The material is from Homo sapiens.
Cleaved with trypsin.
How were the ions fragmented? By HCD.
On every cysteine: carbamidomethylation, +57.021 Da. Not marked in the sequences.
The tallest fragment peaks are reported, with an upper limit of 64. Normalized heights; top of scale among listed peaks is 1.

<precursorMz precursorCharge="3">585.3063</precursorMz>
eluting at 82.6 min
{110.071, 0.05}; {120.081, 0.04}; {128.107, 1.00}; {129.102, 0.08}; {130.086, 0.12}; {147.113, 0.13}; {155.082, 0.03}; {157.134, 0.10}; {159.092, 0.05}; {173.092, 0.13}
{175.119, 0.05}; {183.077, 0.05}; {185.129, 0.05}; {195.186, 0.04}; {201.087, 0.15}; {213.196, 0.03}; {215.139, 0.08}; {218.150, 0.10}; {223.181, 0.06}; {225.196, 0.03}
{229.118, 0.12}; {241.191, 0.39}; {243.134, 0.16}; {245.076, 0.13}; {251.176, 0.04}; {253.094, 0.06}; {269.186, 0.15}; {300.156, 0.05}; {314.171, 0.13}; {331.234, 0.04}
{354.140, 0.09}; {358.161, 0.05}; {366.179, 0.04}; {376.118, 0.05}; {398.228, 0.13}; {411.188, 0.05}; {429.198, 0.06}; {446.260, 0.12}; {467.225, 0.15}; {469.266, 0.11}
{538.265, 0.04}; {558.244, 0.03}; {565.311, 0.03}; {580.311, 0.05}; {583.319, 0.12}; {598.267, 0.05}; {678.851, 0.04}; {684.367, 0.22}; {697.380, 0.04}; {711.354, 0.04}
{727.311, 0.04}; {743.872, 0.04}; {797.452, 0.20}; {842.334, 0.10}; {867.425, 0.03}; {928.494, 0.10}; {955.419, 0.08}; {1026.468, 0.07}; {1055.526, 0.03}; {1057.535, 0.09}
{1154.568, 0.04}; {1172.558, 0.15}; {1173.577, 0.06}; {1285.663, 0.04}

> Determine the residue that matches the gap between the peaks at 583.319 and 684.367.
It works out to 101.048, which fits threonine (T) (residue mass 101.048).

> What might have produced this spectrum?
  (ac)-LLEALDEMLTHDIAK (confidence 99%)

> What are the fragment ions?
147.113 = y1, 218.150 = y2, 331.234 = y3, 446.260 = y4, 583.319 = y5, 684.367 = y6, 797.452 = y7, 928.494 = y8, 1057.535 = y9, 1172.558 = y10, 678.851 = y12^2+, 269.186 = b2, 398.228 = b3, 469.266 = b4, 697.380 = b6, 129.102 = y1-18, 130.086 = y1-17, 565.311 = y5-18, 251.176 = b2-18, 128.107 = a1, 241.191 = a2, 157.134 = AL-28 internal, 173.092 = EA-28 internal, 183.077 = EA-18 internal, 185.129 = AL internal, 201.087 = EA internal, 215.139 = LT internal, 229.118 = LD internal, 243.134 = LE internal, 245.076 = DE internal, 253.094 = HD internal, 300.156 = ALD internal, 314.171 = LEA internal, 354.140 = THD internal, 358.161 = LDE internal, 366.179 = HDI internal, 376.118 = DEM internal, 429.198 = EALD internal, 467.225 = LTHD internal, 110.071 = imm(H)

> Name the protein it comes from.
EH domain-containing protein 2 (EHD2, Q9NZN4), residues 378 to 392.